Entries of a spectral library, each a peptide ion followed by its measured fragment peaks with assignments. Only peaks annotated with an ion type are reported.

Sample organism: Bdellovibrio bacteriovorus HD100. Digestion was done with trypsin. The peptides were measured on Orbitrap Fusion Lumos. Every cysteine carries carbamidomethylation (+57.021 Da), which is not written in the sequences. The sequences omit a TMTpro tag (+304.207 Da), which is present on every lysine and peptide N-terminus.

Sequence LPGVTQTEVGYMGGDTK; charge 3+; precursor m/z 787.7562
136.076   18 <immonium Y>, 212.102   8 <int TQ-H2O>, 230.113   13 <int TQ>, 231.097   9 <int TE>, 305.213   10 <tag ion>, 390.304   10 <a1>
418.298   100 <b1>, 451.319   36 <y1>, 456.742   8 <y6 2+>, 483.257   9 <int PGVTQ>, 552.366   47 <y2>, 572.373   23 <b3>
643.447   13 <a4>, 667.393   14 <y3>, 671.441   74 <b4>, 724.414   22 <y4>, 772.488   37 <b5>, 781.436   76 <y5>
900.547   22 <b6>, 912.477   28 <y6>, 1130.637   11 <b8>, 1132.563   16 <y8>
Assignment confidence: 0.99

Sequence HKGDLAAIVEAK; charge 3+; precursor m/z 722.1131
305.214   11 <tag ion>, 442.273   12 <b1>, 451.319   30 <y1>, 522.357   30 <y2>, 523.815   57 <b4 2+>, 580.358   18 <b5 2+>
615.876   48 <b6 2+>, 651.396   100 <y3>, 707.937   35 <b8 2+>, 750.467   35 <y4>, 757.471   10 <b9 2+>, 757.971   11 <b9 2+ 13C>
821.993   9 <b10 2+>, 822.494   12 <b10 2+ 13C>, 863.552   11 <y5>, 934.587   11 <y6>, 1118.705   8 <y8>, 1290.755   9 <y10>
Assignment confidence: 0.99

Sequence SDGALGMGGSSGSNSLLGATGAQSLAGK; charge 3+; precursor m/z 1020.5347
451.320   18 <y1>, 507.275   24 <b2>, 508.341   99 <y2>, 579.378   100 <y3>, 635.331   43 <b4>, 692.463   25 <y4>
748.416   66 <b5>, 779.491   48 <y5>, 805.438   40 <b6>, 907.549   16 <y6>, 936.476   57 <b7>, 978.593   18 <y7>
993.499   23 <b8>, 1035.610   35 <y8>, 1050.520   20 <b9>, 1136.657   43 <y9>, 1224.597   12 <b11>, 1264.719   38 <y11>
1368.627   15 <b13>, 1482.684   19 <b14>, 1569.725   16 <b15>, 1795.867   17 <b17>, 1852.902   13 <b18>
Assignment confidence: 0.99

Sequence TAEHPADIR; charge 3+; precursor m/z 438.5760
110.071   61 <immonium H>, 175.119   14 <y1>, 267.108   2 <int EH>, 271.176   6 <y2-NH3>, 284.123   15 <int PAD>, 286.163   14 <y5 2+>
288.202   100 <y2>, 305.213   4 <tag ion>, 354.693   3 <y6 2+>, 372.204   15 <b4 2+>, 386.203   2 <y3-NH3>, 403.229   7 <y3>
406.262   13 <b1>, 421.182   3 <int HPAD>, 449.304   4 <a2>, 459.289   3 <b2-H2O>, 474.266   15 <y4>, 477.299   26 <b2>
513.763   6 <b7 2+>, 554.293   5 <y5-NH3>, 571.319   63 <y5>, 578.346   20 <a3>, 606.341   78 <b3>, 708.377   6 <y6>
715.407   8 <a4>, 743.400   7 <b4>, 837.421   2 <y7>, 908.457   4 <y8>
Assignment confidence: 0.99

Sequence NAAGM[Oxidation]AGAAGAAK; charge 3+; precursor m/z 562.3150
200.103   10 <int AAG>, 305.215   9 <tag ion>, 451.319   50 <y1>, 490.294   22 <b2>, 522.356   71 <y2>, 593.394   19 <y3>
618.353   100 <b4>, 650.415   55 <y4>, 721.453   26 <y5>, 893.450   12 <b7>
Assignment confidence: 0.99